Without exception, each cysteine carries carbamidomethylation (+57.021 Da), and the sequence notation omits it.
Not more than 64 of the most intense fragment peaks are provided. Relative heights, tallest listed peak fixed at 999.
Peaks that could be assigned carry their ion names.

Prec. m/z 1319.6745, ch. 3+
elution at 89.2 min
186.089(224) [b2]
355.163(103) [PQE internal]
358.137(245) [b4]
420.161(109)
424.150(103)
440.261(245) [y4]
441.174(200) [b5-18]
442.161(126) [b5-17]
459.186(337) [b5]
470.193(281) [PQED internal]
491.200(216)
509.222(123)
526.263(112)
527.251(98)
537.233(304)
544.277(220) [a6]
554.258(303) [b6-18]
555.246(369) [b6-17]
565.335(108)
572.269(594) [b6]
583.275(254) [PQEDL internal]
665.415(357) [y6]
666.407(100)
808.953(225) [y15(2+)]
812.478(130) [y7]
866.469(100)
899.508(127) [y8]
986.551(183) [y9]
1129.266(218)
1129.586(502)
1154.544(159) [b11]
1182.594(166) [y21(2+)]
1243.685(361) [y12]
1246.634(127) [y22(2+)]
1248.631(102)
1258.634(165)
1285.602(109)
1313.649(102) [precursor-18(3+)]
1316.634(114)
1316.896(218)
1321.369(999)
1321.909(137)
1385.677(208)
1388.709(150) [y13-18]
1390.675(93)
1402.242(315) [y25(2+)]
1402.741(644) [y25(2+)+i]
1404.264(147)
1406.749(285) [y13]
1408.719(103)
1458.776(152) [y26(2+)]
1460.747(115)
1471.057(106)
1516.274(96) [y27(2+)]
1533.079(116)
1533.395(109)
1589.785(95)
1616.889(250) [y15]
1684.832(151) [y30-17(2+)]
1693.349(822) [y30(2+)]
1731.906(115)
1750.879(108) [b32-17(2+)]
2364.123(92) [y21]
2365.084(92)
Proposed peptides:
  NAGDTLPQEDLPLTKPEMFENPLYGSLSSFPKPAPR	90%
Mass error: +8.9 ppm; Explained intensity: 62%; Cleavages seen: 17 of 35; Source protein: Phosphatidylinositol 3,4,5-trisphosphate 5-phosphatase 1 (INPP5D, Q92835); Species: Homo sapiens; Order taken from the database: N1-A2, G3-D4, P7-E9, P12-T14, P16-N21, P22-L23, G25-L27, P31-K32, P33-R36

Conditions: The sample was taken from Homo sapiens. Conditions of this sample: extract: whole proteome; method: triplex SILAC (light/medium/heavy), basic reversed-phase fractionation, Q Exactive; silac mix: light DMSO, medium lenalidomide 1 uM, heavy lenalidomide 10 uM; fraction: 21. For digestion, trypsin was used. MS/MS fragmentation: HCD.